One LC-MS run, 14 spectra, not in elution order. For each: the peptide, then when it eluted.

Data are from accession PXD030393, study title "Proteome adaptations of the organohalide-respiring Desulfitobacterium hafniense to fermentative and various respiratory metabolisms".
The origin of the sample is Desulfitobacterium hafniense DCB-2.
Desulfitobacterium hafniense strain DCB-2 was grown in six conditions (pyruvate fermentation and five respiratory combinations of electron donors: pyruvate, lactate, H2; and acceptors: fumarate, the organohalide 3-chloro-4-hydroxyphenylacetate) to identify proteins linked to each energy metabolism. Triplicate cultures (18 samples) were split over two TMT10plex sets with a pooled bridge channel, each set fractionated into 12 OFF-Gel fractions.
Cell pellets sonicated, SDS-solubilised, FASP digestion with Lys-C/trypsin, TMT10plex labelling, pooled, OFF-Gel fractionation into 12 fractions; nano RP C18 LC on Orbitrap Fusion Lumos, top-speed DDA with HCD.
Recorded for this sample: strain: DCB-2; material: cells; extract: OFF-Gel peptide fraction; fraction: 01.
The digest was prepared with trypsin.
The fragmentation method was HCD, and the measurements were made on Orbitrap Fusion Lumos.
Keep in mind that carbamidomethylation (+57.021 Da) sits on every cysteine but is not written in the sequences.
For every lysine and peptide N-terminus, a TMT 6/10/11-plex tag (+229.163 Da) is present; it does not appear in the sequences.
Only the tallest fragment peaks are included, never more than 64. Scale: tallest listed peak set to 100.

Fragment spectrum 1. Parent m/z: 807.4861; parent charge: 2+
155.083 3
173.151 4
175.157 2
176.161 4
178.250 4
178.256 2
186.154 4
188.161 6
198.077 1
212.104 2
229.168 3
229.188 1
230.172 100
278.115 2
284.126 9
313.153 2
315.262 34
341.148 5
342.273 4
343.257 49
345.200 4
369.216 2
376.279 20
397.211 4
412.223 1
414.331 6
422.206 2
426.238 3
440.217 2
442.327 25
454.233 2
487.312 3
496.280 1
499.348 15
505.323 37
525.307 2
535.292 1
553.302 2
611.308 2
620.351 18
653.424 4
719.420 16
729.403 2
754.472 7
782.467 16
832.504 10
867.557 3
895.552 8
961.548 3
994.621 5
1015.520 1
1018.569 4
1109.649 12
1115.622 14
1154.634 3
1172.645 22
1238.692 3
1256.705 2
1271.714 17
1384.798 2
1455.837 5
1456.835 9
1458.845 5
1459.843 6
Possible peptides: {"IVGPGEIVDEK": "confident"}
Explained peaks: 155.08 [internal GP], 212.10 [internal GPG], 230.17 [cleaved tag], 284.13 [internal PGE], 315.26 [a1], 341.15 [internal GPGE], 343.26 [b1], 376.28 [y1], 397.21 [internal PGEI], 414.33 [a2], 442.33 [b2], 487.31 [y2-H2O], 496.28 [internal PGEIV], 499.35 [b3], 505.32 [y2], 611.31 [internal PGEIVD], 620.35 [y3], 653.42 [b5], 719.42 [y4], 754.47 [a6], 782.47 [b6], 832.50 [y5], 867.56 [a7], 895.55 [b7], 961.55 [y6], 994.62 [b8], 1018.57 [y7], 1109.65 [b9], 1115.62 [y8], 1154.63 [y9-H2O], 1172.65 [y9], 1238.69 [b10], 1271.71 [y10]
Eluted at 89.5 min

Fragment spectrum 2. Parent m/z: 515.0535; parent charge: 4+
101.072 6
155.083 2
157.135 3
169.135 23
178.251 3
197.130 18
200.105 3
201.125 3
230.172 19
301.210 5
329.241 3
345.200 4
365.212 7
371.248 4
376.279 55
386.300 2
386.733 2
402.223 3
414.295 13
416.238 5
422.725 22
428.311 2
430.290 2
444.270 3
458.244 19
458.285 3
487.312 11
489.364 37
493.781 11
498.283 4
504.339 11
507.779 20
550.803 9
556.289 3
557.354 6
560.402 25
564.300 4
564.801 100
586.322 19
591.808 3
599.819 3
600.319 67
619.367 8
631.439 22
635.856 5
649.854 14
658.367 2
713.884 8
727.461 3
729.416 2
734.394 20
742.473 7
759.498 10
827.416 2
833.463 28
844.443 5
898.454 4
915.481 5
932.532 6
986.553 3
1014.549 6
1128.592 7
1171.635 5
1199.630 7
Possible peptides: {"DRIDDAVNAVQAAIK": "confident"}
Explained peaks: 101.07 [immonium Q], 200.11 [internal QA], 230.17 [cleaved tag], 345.20 [b1], 365.21 [b4^2], 376.28 [y1], 422.73 [b5^2], 458.24 [b6^2], 489.36 [y2], 507.78 [b7^2], 556.29 [b8-NH3^2], 560.40 [y3], 564.80 [b8^2], 591.81 [b9-NH3^2], 600.32 [b9^2], 631.44 [y4], 649.85 [b10^2], 713.88 [b11^2], 729.42 [b4], 742.47 [y5-NH3], 759.50 [y5], 827.42 [b5-NH3], 844.44 [b5], 898.45 [b6-NH3], 915.48 [b6], 986.55 [a7], 1014.55 [b7], 1128.59 [b8], 1171.64 [a9], 1199.63 [b9]
Eluted at 95.3 min

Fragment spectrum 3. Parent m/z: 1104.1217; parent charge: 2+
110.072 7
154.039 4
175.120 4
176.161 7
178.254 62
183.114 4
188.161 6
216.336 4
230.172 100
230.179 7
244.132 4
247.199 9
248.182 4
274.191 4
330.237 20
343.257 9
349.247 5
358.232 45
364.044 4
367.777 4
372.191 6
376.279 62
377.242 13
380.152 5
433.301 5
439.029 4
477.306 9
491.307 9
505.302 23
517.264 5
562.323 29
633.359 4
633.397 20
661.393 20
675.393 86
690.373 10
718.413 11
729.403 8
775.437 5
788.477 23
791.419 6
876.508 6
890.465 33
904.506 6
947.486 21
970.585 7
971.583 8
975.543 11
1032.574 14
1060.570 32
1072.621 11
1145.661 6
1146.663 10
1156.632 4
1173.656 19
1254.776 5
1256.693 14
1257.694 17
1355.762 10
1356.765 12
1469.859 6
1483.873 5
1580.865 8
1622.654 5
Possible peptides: {"QFGVGGDGLIM[+15.9949]VLPSDK": "confident"}
Explained peaks: 230.17 [cleaved tag], 330.24 [a1], 358.23 [b1], 376.28 [y1], 477.31 [a2], 491.31 [y2], 505.30 [b2], 562.32 [b3], 633.40 [a4], 661.39 [b4], 675.39 [y4], 718.41 [b5], 775.44 [b6], 788.48 [y5], 890.47 [b7], 947.49 [b8], 970.59 [y7-CH4SO], 971.58 [y7-CH4SO M+1], 1032.57 [a9], 1060.57 [b9], 1145.66 [a10], 1156.63 [b10-NH3], 1173.66 [b10], 1256.69 [b11-CH4SO], 1257.69 [b11-CH4SO M+1], 1355.76 [b12-CH4SO], 1356.77 [b12-CH4SO M+1]
Eluted at 106.4 min

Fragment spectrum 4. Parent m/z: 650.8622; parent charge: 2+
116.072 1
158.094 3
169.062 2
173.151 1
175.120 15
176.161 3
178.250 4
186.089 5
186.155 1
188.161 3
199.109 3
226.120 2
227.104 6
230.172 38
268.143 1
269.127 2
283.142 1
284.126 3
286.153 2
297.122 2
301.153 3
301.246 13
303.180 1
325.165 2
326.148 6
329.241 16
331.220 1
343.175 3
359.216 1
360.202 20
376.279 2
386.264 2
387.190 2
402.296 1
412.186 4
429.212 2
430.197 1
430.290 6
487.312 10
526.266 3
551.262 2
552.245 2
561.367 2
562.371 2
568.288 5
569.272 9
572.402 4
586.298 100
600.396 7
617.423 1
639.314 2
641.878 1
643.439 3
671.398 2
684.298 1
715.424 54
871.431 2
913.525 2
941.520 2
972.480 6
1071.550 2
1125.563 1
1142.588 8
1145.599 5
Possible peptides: {"VTGLDPEGQR": "confident"}
Explained peaks: 158.09 [y1-NH3], 175.12 [y1], 186.09 [internal GQ], 199.11 [internal PE-CO], 227.10 [internal PE], 230.17 [cleaved tag], 284.13 [internal PEG], 286.15 [y2-NH3], 301.25 [a1], 303.18 [y2], 329.24 [b1], 343.18 [y3-NH3], 360.20 [y3], 387.19 [internal TGLD], 402.30 [a2], 412.19 [internal PEGQ], 430.29 [b2], 487.31 [b3], 568.29 [y5-H2O], 569.27 [y5-NH3], 572.40 [a4], 586.30 [y5], 600.40 [b4], 684.30 [y6-NH3], 715.42 [b5], 871.43 [y8], 913.53 [a7], 941.52 [b7], 972.48 [y9]
Eluted at 67.6 min

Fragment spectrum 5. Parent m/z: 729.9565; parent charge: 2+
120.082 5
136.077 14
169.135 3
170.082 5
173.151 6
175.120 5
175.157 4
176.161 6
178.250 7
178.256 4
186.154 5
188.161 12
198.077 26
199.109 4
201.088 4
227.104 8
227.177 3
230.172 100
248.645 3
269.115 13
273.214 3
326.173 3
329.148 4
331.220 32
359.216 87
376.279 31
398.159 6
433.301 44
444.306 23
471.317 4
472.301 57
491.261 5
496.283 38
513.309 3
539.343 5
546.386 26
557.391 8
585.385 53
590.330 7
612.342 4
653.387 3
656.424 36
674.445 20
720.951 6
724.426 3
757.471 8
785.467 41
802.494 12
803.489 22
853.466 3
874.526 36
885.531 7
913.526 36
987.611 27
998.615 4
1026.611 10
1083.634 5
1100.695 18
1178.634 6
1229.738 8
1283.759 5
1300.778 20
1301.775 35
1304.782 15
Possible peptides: {"EILAEQLGK": "confident"}
Explained peaks: 201.09 [internal AE], 227.18 [internal IL], 230.17 [cleaved tag], 329.15 [internal AEQ], 331.22 [a1], 359.22 [b1], 376.28 [y1], 433.30 [y2], 444.31 [a2], 472.30 [b2], 546.39 [y3], 557.39 [a3], 585.39 [b3], 656.42 [b4], 674.45 [y4], 720.95 [precursor-H2O^2], 757.47 [a5], 785.47 [b5], 803.49 [y5], 874.53 [y6], 885.53 [a6], 913.53 [b6], 987.61 [y7], 998.62 [a7], 1026.61 [b7], 1083.63 [b8], 1100.70 [y8]
Eluted at 88.3 min

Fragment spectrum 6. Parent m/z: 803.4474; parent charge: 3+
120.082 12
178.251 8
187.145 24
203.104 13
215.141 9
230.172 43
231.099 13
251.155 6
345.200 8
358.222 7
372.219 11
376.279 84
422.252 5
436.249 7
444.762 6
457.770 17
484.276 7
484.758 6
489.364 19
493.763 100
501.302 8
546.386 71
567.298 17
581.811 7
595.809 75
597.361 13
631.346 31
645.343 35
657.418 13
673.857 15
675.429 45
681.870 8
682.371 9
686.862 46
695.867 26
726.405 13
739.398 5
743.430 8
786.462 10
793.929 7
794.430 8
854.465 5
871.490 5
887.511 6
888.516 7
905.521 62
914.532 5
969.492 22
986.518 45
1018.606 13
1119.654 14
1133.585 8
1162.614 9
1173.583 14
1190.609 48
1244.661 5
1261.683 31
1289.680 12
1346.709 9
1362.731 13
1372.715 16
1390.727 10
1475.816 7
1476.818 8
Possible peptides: {"DRIEQDFGVTITEEGIK": "confident"}
Explained peaks: 120.08 [immonium F], 187.15 [internal TI-CO], 203.10 [internal TE-CO], 215.14 [internal TI], 230.17 [cleaved tag], 231.10 [internal TE], 251.16 [b2^2], 345.20 [b1], 372.22 [b4^2], 376.28 [y1], 436.25 [b5^2], 484.28 [b2-NH3], 484.76 [b6-H2O^2], 489.36 [y2], 493.76 [b6^2], 501.30 [b2], 546.39 [y3], 567.30 [b7^2], 595.81 [b8^2], 597.36 [b3-NH3], 645.34 [b9^2], 657.42 [y4-H2O], 675.43 [y4], 686.86 [b10-H2O^2], 695.87 [b10^2], 726.41 [b4-NH3], 743.43 [b4], 786.46 [y5-H2O], 793.93 [b12-H2O^2], 794.43 [b12-H2O^2 M+1], 854.47 [b5-NH3], 871.49 [b5], 887.51 [y6-H2O], 905.52 [y6], 969.49 [b6-NH3], 986.52 [b6], 1018.61 [y7], 1119.65 [y8], 1133.59 [b7], 1162.61 [a8], 1173.58 [b8-NH3], 1190.61 [b8], 1261.68 [a9], 1289.68 [b9], 1362.73 [a10], 1372.72 [b10-H2O], 1390.73 [b10]
Eluted at 94.1 min

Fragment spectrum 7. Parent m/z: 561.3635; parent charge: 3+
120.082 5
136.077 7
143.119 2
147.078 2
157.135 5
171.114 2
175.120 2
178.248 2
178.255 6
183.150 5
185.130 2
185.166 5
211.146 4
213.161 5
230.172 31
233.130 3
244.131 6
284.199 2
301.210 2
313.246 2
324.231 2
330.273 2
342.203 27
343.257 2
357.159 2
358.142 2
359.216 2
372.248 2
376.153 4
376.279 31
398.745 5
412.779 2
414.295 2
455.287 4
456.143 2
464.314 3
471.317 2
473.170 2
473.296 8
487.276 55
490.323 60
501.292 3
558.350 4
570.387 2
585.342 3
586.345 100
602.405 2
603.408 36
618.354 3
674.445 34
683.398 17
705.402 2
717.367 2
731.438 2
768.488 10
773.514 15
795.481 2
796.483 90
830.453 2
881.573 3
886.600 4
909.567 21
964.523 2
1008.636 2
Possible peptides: {"AADVPIIVAINK": "confident"}
Explained peaks: 143.12 [internal VA-CO], 157.14 [internal AI-CO], 171.11 [internal VA], 183.15 [internal PI-CO], 185.13 [internal AI], 185.17 [internal IV-CO], 211.15 [internal PI], 213.16 [internal IV], 230.17 [cleaved tag], 284.20 [internal IVA], 301.21 [b1], 324.23 [internal PII], 372.25 [b2], 376.28 [y1], 473.30 [y2-NH3], 487.28 [b3], 490.32 [y2], 558.35 [a4], 586.35 [b4], 603.41 [y3], 674.45 [y4], 683.40 [b5], 768.49 [a6], 773.51 [y5], 796.48 [b6], 881.57 [a7], 886.60 [y6], 909.57 [b7], 1008.64 [b8]
Eluted at 105.4 min

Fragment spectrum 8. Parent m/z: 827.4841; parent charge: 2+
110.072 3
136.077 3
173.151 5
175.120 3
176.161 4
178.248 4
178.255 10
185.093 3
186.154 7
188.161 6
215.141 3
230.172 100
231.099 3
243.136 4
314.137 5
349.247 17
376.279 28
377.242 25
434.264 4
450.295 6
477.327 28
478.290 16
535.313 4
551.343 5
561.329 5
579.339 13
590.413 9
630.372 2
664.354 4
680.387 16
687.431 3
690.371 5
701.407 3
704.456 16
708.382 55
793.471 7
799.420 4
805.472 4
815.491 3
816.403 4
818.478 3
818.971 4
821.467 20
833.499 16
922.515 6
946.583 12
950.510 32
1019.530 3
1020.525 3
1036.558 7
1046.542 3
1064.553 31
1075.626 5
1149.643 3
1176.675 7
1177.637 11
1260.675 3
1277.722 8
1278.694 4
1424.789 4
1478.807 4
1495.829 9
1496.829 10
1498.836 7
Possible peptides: {"FTTEIENITK": "confident"}
Explained peaks: 215.14 [internal IT], 230.17 [cleaved tag], 231.10 [internal TE], 243.14 [internal EI], 349.25 [a1], 376.28 [y1], 377.24 [b1], 450.30 [a2], 477.33 [y2], 478.29 [b2], 551.34 [a3], 561.33 [b3-H2O], 579.34 [b3], 590.41 [y3], 680.39 [a4], 687.43 [y4-NH3], 690.37 [b4-H2O], 704.46 [y4], 708.38 [b4], 793.47 [a5], 815.49 [y5-H2O], 818.48 [precursor-H2O^2], 818.97 [precursor-NH3^2], 821.47 [b5], 833.50 [y5], 922.52 [a6], 946.58 [y6], 950.51 [b6], 1036.56 [a7], 1046.54 [b7-H2O], 1064.55 [b7], 1075.63 [y7], 1149.64 [a8], 1176.68 [y8], 1177.64 [b8], 1260.68 [b9-H2O], 1277.72 [y9], 1278.69 [b9]
Eluted at 94.7 min

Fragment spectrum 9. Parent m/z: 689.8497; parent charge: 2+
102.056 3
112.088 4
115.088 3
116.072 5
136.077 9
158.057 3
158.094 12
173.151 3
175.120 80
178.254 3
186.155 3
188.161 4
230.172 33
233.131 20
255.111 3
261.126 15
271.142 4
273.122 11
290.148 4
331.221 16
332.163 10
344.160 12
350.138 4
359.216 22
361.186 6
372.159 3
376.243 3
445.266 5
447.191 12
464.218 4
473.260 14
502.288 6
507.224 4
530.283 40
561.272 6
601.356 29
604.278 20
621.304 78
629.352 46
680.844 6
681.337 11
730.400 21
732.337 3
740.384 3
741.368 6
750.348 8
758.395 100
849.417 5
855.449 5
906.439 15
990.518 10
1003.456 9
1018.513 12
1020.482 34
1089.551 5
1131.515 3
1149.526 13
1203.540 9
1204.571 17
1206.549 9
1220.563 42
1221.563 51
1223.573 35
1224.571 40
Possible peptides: {"ENGVEPYADR": "confident"}
Explained peaks: 102.06 [immonium E], 112.09 [immonium R-NH3], 136.08 [immonium Y], 158.09 [y1-NH3], 175.12 [y1], 230.17 [cleaved tag], 233.13 [internal PY-CO], 261.13 [internal PY], 271.14 [internal NGV], 273.12 [y2-NH3], 290.15 [y2], 331.22 [a1], 332.16 [internal PYA], 344.16 [y3-NH3], 350.14 [internal YAD], 359.22 [b1], 361.19 [y3], 445.27 [a2], 447.19 [internal PYAD], 473.26 [b2], 502.29 [a3], 507.22 [y4-NH3], 530.28 [b3], 601.36 [a4], 604.28 [y5-NH3], 621.30 [y5], 629.35 [b4], 680.84 [precursor-H2O^2], 681.34 [precursor-NH3^2], 730.40 [a5], 732.34 [y6-H2O], 740.38 [b5-H2O], 741.37 [b5-NH3], 750.35 [y6], 758.40 [b5], 849.42 [y7], 855.45 [b6], 906.44 [y8], 990.52 [a7], 1003.46 [y9-NH3], 1018.51 [b7], 1020.48 [y9], 1089.55 [b8], 1204.57 [b9]
Eluted at 57.2 min

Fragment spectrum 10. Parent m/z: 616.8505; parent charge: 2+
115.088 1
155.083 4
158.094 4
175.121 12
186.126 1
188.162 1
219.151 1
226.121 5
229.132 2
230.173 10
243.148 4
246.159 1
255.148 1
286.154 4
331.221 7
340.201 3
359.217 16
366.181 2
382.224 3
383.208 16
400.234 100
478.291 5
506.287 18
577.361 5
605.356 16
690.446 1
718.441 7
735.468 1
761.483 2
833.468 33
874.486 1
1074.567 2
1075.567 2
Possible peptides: {"EFVLDPGAR": "confident"}
Explained peaks: 155.08 [internal PG], 158.09 [y1-NH3], 175.12 [y1], 226.12 [internal PGA], 229.13 [y2-NH3], 230.17 [cleaved tag], 246.16 [y2], 286.15 [y3-NH3], 331.22 [a1], 359.22 [b1], 382.22 [y4-H2O], 383.21 [y4-NH3], 400.23 [y4], 478.29 [a2], 506.29 [b2], 577.36 [a3], 605.36 [b3], 690.45 [a4], 718.44 [b4], 833.47 [b5], 874.49 [y8]
Eluted at 83.8 min

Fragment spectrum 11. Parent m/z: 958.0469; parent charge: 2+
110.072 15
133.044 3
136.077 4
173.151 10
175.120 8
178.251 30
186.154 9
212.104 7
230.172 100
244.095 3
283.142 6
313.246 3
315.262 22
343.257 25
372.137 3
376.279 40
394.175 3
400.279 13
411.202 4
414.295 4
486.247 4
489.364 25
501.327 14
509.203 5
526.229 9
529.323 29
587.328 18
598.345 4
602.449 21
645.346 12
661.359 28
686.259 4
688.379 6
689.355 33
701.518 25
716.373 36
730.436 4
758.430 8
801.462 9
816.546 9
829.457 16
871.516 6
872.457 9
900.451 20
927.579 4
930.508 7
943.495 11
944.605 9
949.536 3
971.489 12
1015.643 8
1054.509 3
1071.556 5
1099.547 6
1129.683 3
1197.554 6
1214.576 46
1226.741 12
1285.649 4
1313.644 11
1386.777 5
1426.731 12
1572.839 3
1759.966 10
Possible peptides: {"LGECPNAQDVLLK": "confident"}
Explained peaks: 133.04 [immonium C(cam)], 212.10 [internal PN], 230.17 [cleaved tag], 244.10 [internal QD], 283.14 [internal PNA], 315.26 [a1], 343.26 [b1], 372.14 [internal CPN], 376.28 [y1], 400.28 [b2], 411.20 [internal PNAQ], 489.36 [y2], 501.33 [a3], 526.23 [internal PNAQD], 529.32 [b3], 602.45 [y3], 661.36 [a4], 689.36 [b4], 701.52 [y4], 816.55 [y5], 872.46 [a6], 900.45 [b6], 927.58 [y6-NH3], 943.50 [a7], 944.61 [y6], 949.54 [precursor-NH3^2], 971.49 [b7], 1015.64 [y7], 1071.56 [a8], 1099.55 [b8], 1129.68 [y8], 1197.55 [b9-NH3], 1214.58 [b9], 1226.74 [y9], 1285.65 [a10], 1313.64 [b10], 1386.78 [y10], 1426.73 [b11], 1572.84 [y12]
Eluted at 93.4 min

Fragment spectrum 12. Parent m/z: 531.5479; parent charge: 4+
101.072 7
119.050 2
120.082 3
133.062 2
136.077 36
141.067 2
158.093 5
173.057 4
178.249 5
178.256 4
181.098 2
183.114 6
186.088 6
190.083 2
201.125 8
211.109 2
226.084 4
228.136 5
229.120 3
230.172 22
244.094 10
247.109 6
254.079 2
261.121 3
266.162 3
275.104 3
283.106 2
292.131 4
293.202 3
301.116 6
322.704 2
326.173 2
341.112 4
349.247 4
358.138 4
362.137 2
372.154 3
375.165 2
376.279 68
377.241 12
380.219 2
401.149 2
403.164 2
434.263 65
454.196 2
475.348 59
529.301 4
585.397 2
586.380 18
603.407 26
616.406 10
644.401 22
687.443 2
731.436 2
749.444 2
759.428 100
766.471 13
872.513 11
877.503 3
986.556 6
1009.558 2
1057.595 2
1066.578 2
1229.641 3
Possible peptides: {"FGPLDLNAGDQYQVK": "confident"}
Explained peaks: 101.07 [immonium Q], 120.08 [immonium F], 136.08 [immonium Y], 158.09 [internal NA-CO], 173.06 [internal GD], 186.09 [internal NA], 201.13 [internal LD-CO], 228.14 [internal LN], 229.12 [internal LD], 230.17 [cleaved tag], 244.09 [internal DQ], 292.13 [internal QY], 301.12 [internal GDQ], 326.17 [internal PLD], 349.25 [a1], 358.14 [internal NAGD], 372.15 [internal AGDQ], 376.28 [y1], 377.24 [b1], 434.26 [b2], 475.35 [y2], 585.40 [y3-H2O], 586.38 [y3-NH3], 603.41 [y3], 616.41 [a4], 644.40 [b4], 731.44 [a5], 749.44 [y4-NH3], 759.43 [b5], 766.47 [y4], 872.51 [b6], 877.50 [y5-NH3], 986.56 [b7], 1009.56 [y6], 1057.60 [b8], 1066.58 [y7], 1229.64 [b10]
Eluted at 102.7 min

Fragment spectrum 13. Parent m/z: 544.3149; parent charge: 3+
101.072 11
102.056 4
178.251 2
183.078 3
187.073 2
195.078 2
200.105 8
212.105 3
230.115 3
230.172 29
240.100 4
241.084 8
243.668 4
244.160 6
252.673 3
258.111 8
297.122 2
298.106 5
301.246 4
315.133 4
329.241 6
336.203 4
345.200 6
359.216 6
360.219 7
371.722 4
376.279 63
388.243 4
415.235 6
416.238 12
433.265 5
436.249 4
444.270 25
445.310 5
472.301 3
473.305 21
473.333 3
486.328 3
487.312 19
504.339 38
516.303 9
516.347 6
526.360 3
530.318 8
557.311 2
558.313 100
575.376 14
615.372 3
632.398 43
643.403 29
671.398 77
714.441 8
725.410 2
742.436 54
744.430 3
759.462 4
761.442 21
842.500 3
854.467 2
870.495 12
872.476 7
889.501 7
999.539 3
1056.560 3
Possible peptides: {"VDNLAQEGAQK": "confident"}
Explained peaks: 101.07 [immonium Q], 102.06 [immonium E], 187.07 [internal EG], 200.11 [internal AQ], 230.12 [internal QE-CO], 230.17 [cleaved tag], 240.10 [internal QE-H2O], 244.16 [y2-NH3^2], 252.67 [y2^2], 258.11 [internal QE], 297.12 [internal QEG-H2O], 301.25 [a1], 315.13 [internal QEG], 329.24 [b1], 376.28 [y1], 436.25 [y6-H2O^2], 444.27 [b2], 486.33 [y2-H2O], 487.31 [y2-NH3], 504.34 [y2], 530.32 [a3], 558.31 [b3], 575.38 [y3], 615.37 [y4-NH3], 632.40 [y4], 643.40 [a4], 671.40 [b4], 714.44 [a5], 725.41 [b5-NH3], 742.44 [b5], 761.44 [y5], 842.50 [a6], 870.50 [b6], 872.48 [y6-NH3], 889.50 [y6], 999.54 [b7], 1056.56 [b8]
Eluted at 69.9 min

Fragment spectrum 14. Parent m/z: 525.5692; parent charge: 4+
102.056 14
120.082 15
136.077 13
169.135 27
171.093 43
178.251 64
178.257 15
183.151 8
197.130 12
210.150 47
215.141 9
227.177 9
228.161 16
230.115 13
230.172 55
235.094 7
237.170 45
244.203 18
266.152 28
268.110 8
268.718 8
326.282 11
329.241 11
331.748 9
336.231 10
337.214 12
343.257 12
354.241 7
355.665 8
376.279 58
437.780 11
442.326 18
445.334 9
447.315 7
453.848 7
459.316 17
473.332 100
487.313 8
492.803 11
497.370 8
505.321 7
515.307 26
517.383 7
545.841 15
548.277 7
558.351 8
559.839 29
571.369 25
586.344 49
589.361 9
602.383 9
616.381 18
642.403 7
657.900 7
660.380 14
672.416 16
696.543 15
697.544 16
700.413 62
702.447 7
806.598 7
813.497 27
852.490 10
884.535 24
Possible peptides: {"IVEELATQEGLTLPK": "confident"}
Explained peaks: 102.06 [immonium E], 230.17 [cleaved tag], 237.17 [y2^2], 343.26 [b1], 376.28 [y1], 442.33 [b2], 473.33 [y2], 571.37 [b3], 672.42 [a4], 700.41 [b4], 813.50 [b5], 884.54 [b6]
Eluted at 112.3 min